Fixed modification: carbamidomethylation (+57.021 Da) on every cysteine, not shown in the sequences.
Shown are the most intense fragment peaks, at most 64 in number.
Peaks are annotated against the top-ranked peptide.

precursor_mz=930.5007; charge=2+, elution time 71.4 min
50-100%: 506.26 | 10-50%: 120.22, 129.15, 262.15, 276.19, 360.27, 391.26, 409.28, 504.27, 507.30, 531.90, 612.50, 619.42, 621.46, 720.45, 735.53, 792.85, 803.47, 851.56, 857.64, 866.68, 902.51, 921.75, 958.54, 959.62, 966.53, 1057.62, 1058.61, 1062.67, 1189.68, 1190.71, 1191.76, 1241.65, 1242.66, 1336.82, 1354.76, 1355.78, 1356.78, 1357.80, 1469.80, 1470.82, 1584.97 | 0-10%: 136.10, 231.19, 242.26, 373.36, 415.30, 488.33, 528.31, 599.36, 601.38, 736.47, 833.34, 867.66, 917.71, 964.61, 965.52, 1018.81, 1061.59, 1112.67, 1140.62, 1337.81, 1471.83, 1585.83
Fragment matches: 262.15 is y2, 409.28 is y3, 506.26 is y4, 720.45 is y6, 958.54 is y8, 1057.62 is y9, 1356.78 is y12, 1469.80 is y13, 735.53 is y13^2, 1584.97 is y14, 866.68 is y15^2, 276.19 is b2, 391.26 is b3, 504.27 is b4, 803.47 is b7, 902.51 is b8, 1140.62 is b10, 1354.76 is b12, 129.15 is y1-H2O, 488.33 is y4-H2O, 1336.82 is b12-H2O, 1112.67 is a10, 601.38 is b5-H2O or y5-H2O, 619.42 is y5 or b5, 621.46 is y11^2 or b11^2, 857.64 is y7 or b15^2, 1241.65 is b11 or y11, 921.75 is p-H2O^2, 120.22 is imm. F, 507.30 is y4 M+1, 959.62 is y8 M+1, 1058.61 is y9 M+1, 1337.81 is b12-H2O M+1, 1355.78 is b12 M+1, 1357.80 is y12 M+1, 1470.82 is y13 M+1, 1585.83 is y14 M+1
Leading candidate: KFN[+0.9840]LDALVTHTLPFDK
Match confidence: 0.99
Elemental formula: C87H134N20O25 | Theoretical neutral mass: 1858.9829 Da | Error: +2.1 ppm | Source protein: All-trans-retinol dehydrogenase [NAD(+)] ADH4 (ADH4, P08319) | Neutral mass: 1858.987 Da | Order taken from the database: D5-L7, T9-H10, T11-L12, D15-K16

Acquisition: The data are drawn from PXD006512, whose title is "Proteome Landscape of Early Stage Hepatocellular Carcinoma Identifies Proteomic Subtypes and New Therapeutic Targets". In terms of species, the sample is from Homo sapiens. Proteins were subjected to digestion with trypsin. Spectra from Orbitrap Fusion, fragmentation method HCD. Fragment masses are of low resolution, good to about 0.5 m/z.